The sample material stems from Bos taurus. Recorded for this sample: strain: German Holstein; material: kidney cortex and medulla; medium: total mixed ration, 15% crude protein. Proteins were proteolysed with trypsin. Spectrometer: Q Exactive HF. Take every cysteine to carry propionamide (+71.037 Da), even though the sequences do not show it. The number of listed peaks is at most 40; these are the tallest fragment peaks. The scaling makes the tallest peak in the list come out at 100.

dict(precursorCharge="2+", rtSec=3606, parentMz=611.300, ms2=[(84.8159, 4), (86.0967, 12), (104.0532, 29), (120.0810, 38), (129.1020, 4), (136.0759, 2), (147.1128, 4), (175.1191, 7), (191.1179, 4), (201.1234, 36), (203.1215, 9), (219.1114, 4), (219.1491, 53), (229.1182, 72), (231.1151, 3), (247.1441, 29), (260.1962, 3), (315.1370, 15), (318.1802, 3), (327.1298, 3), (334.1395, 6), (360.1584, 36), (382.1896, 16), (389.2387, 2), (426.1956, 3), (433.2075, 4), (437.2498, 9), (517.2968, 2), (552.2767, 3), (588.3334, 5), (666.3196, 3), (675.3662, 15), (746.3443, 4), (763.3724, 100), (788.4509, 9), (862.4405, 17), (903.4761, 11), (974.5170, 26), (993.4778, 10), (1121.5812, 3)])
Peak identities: 175.1191 y1 +R; 437.2498 y3 +VY; 552.2767 y4 +D; 666.3196 y5 +N; 763.3724 y6 +P; 382.1896 y6++; 862.4405 y7 +V; 993.4778 y8 +M; 229.1182 b2 +DL; 360.1584 b3 +M; 746.3443 y6-NH3; 201.1234 a2; 203.1215 int MV-CO; 231.1151 int MV; 327.1298 int PND; 426.1956 int VPND; 86.0967 immonium L/I; 104.0532 immonium M; 136.0759 immonium Y
Peptide call: DLMVPNDVYR, probability 99%
Mods: none
Chemical formula: C53H84N14O17S
Calculated mass: 1220.5860 Da
Protein: Aminopeptidase (ANPEP, F1MN84)
Residues the ladder does not order: D1-L2, V8-Y9
Further peaks fit a co-eluting peptide: VFADLSAQELK [z=2] - 147.1128 y1; 247.1441 b2; 260.1962 y2; 318.1802 b3; 389.2387 y3; 433.2075 b4; 517.2968 y4; 588.3334 y5; 675.3662 y6; 788.4509 y7; 903.4761 y8; 974.5170 y9; 1121.5812 y10